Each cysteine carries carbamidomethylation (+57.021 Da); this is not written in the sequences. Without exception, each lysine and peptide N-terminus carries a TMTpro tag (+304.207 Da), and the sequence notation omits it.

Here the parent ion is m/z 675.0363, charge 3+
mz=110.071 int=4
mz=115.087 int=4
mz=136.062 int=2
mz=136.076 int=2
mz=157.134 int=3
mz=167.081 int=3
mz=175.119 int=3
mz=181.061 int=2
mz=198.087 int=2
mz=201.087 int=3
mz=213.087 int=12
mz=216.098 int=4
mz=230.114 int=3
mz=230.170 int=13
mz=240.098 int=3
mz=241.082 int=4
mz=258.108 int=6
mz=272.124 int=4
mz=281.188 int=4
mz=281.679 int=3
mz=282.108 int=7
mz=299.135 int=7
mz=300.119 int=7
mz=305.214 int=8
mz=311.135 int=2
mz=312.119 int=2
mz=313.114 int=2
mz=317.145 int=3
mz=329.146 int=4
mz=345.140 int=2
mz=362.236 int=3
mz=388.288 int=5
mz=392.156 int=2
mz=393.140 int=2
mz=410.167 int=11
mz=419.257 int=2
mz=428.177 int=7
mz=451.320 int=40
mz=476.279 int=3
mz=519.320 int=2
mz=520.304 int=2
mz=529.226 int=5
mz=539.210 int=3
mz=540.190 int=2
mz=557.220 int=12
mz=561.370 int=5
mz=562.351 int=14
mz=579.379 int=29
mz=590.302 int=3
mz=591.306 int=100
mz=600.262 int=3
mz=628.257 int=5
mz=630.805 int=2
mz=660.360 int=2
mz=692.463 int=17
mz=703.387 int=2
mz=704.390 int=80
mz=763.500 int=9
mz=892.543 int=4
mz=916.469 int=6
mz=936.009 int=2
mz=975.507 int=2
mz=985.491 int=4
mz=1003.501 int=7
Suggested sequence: GGGDLPN(+0.98)SQEALQK, 98%
Modified residues: deamidation on N7
Molecular formula: C74[13C]14H145N19[15N]4O30
Monoisotopic mass: 2022.0879 Da
Intensity explained: 80%
Bond coverage: 12 of 13
Source protein: Putative hydrolase DDAH2 (DDAH2, O95865)
Residues: 238-251
Taxon: Homo sapiens
Peak assignments:
451.320,y1 +K
579.379,y2 +Q
692.463,y3 +L
763.500,y4 +A
892.543,y5 +E
660.360,y9++
362.236,b1 +G
419.257,b2 +G
476.279,b3 +G
591.306,b4 +D
704.390,b5 +L
916.469,b7 +PN(+0.98)
1003.501,b8 +S
561.370,y2-H2O
562.351,y2-NH3
281.679,y2-NH3++
985.491,b8-H2O
975.507,a8
198.087,internal SQ-H2O
201.087,internal EA
213.087,internal PN(+0.98)
216.098,internal SQ
230.114,internal QE-CO
240.098,internal QE-H2O
258.108,internal QE
282.108,internal PN(+0.98)S-H2O
300.119,internal PN(+0.98)S
311.135,internal QEA-H2O
329.146,internal QEA
345.140,internal SQE
428.177,internal PN(+0.98)SQ
557.220,internal PN(+0.98)SQE
628.257,internal PN(+0.98)SQEA
305.214,whole tag

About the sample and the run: The sample under study is from Homo sapiens. The proteins underwent trypsin digestion. Instrument = Orbitrap Exploris 480; fragmentation = HCD.